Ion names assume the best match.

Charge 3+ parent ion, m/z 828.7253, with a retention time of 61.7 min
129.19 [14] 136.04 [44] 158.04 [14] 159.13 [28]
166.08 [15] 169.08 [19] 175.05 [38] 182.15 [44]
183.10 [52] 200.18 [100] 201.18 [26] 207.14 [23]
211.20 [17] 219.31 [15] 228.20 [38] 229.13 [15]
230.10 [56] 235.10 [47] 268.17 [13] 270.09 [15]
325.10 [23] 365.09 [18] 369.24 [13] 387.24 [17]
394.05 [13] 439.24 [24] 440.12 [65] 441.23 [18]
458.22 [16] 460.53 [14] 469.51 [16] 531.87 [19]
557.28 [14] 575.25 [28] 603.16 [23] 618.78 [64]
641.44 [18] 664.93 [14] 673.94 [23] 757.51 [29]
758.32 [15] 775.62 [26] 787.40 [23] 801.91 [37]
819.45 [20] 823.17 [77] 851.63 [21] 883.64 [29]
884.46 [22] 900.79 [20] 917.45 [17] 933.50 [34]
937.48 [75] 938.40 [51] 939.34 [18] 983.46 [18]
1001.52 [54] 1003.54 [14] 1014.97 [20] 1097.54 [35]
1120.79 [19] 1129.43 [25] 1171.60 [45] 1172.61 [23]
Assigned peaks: 136.04 immonium Y; 159.13 immonium W; 175.05 y1+; 200.18 a2+; 211.20 b2-NH3+; 228.20 b2+; 268.17 b3-NH3+; 325.10 b4-NH3+; 439.24 b5-H2O+; 618.78 y11++; 664.93 b12-H2O++; 757.51 y7+; 758.32 y7+ iso1; 775.62 y13++; 823.17 p-H2O+++; 883.64 y15++; 917.45 b9-H2O+; 983.46 y9-H2O+; 1001.52 y9+; 1014.97 y17++; 1129.43 y20++
Top candidate: QVGGDYVESWQPHPM[Oxidation]PATALER (0.90)
Mods: oxidation on M15
Molecular formula: C109H162N30O35S
Monoisotopic mass: 2483.1540 Da
Explained intensity: 39%
Backbone bonds with an ion: 8 of 21
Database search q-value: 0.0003
Protein match: Formate-dependent phosphoribosylglycinamide formyltransferase (purT, A0R2Y2)
Protein positions: 232-253
Species: Mycolicibacterium smegmatis
Neutral mass: 2483.154 Da
Order taken from the database: Q1-V2, G3-D5, Y6-V7, E8-S9, W10-Q11, P12-H13, P14-M15, P16-E21

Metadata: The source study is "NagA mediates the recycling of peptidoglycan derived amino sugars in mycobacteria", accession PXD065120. Species: Mycolicibacterium smegmatis. Recorded for this sample: material: whole cells; medium: Middlebrook 7H9; time: mid-exponential phase (OD600 0.8); genotype: nagA deletion mutant. Proteolysis: trypsin. Instrument used: Orbitrap Fusion. MS2 resolution: low (0.5 m/z tolerance).